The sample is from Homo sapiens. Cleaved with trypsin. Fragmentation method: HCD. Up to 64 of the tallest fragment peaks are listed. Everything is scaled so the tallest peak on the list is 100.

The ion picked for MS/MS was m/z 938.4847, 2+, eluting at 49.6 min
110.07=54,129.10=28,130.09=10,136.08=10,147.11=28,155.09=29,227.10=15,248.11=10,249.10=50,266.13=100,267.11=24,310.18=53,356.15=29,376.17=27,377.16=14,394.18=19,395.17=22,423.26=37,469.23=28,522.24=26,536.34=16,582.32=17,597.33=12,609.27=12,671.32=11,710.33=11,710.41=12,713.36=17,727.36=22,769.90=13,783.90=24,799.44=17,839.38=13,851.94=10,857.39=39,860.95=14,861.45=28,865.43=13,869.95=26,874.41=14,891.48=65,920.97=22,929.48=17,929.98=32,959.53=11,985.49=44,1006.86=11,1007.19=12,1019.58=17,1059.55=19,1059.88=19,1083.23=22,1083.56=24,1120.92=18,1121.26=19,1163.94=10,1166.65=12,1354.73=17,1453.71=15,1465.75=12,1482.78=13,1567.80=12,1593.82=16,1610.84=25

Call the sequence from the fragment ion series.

The precursor ion (m/z 938.4847, charge 2+) has a neutral mass of 1874.955 Da.

y ions: C-terminus first, starting mass water plus a proton (19.018):
y1 147.11: +128.09 = K
y2 310.18: +163.07 = Y
y3 423.26: +113.08 = L/I
y4 536.34: +113.08 = L/I
y ion 891.48: +355.14 = an unread stretch
y ion 1019.58: +128.10 = K
y ion 1166.65: +147.07 = F
y ion 1354.73: +188.08 = a mass that would fit G + M, or S + T
y ion 1482.78: +128.05 = Q
y ion 1610.84: +128.06 = Q
Step from the last y ion to MH+: 265.12 = a mass that would fit H + Q

Reading from the N-terminal end, the b series starts at a proton (1.007):
b2 266.13: +265.12 = a mass that would fit H + Q
b3 394.18: +128.05 = Q
b4 522.24: +128.06 = Q
b5 609.27: +87.03 = S
b6 710.33: +101.06 = T
b7 857.39: +147.06 = F
b8 985.49: +128.10 = K
b ion 1453.71: +468.22 = an unread stretch
Subtracting water and the last b ion from MH+: 404.24 = an unread stretch

So far the sequence reads <gap 265.12>QQSTFK<gap 355.14>LLYK, with masses in place of the unread parts. Each L may be isoleucine.

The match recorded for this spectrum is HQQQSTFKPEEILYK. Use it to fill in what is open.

HQ weighs 265.117, for the gap of 265.12.
PEE weighs 355.138, for the gap of 355.14.
Whole peptide: calculated 1874.953 Da, measured 1874.955.

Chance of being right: 99%
Fragment matches:
y1 147.11
y2 310.18
y3 423.26
y4 536.34
y7 891.48
y8 1019.58
y9 1166.65
y11 1354.73
y12 1482.78
y13 1610.84
y14^2 869.95
b2 266.13
b3 394.18
b4 522.24
b5 609.27
b6 710.33
b7 857.39
b8 985.49
b12 1453.71
b12^2 727.36
b13^2 783.90
b14^2 865.43
y1-H2O 129.10
y1-NH3 130.09
y12-NH3 1465.75
y13-NH3 1593.82
y14-H2O^2 860.95
y14-NH3^2 861.45
b2-H2O 248.11
b2-NH3 249.10
b3-H2O 376.17
b3-NH3 377.16
b7-H2O 839.38
precursor-H2O^2 929.48
precursor-NH3^2 929.98
internal PE 227.10
internal PEE 356.15
internal PEEI 469.23
internal PEEIL 582.32
immonium H 110.07
immonium Y 136.08